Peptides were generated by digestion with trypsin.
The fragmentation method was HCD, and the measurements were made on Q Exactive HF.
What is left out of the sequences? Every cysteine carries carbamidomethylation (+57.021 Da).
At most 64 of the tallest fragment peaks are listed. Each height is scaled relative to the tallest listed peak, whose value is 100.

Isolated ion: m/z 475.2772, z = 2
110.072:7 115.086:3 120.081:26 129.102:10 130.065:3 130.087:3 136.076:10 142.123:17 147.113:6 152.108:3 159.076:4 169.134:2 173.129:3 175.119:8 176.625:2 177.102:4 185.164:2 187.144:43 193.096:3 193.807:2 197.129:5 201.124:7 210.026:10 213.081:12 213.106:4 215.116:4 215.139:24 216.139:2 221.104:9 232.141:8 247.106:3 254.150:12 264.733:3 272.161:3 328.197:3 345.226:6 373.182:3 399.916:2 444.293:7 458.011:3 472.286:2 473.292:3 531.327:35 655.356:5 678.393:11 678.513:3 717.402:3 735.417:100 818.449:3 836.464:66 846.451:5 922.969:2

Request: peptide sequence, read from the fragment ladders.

The precursor at m/z 475.2772 with charge 2+ has a neutral mass of 948.540 Da.

The y ladder begins at 19.018 (water plus a proton) and is read from the C-terminus:
y1 175.119: +156.101 = R
y2 232.141: +57.022 = G
y3 345.226: +113.085 = L/I
y4 444.293: +99.067 = V
y5 531.327: +87.034 = S
y6 678.393: +147.066 = F
y7 735.417: +57.024 = G
y8 836.464: +101.047 = T
The last y ion falls 113.08 short of MH+, which corresponds to L/I

b series, N-terminal residue first, counted from a proton (1.007):
b2 215.139: +214.132 = a gap that fits L/I + T (order open)
b3 272.161: +57.022 = G

The peptide that matches is ITGFSVIGR, with a calculated mass of 948.539 Da. Note that the steps do not separate L from I.

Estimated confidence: near certain, 99%
Explained peaks: imm(F) at 120.081, int. TG at 159.076, y1 at 175.119, a2 at 187.144, b2-18 at 197.129, y2-17 at 215.116, b2 at 215.139, y2 at 232.141, b3-18 at 254.150, b3 at 272.161, y3-17 at 328.197, y3 at 345.226, y4 at 444.293, y5 at 531.327, y6 at 678.393, y7-18 at 717.402, y7 at 735.417, y8-18 at 818.449, y8 at 836.464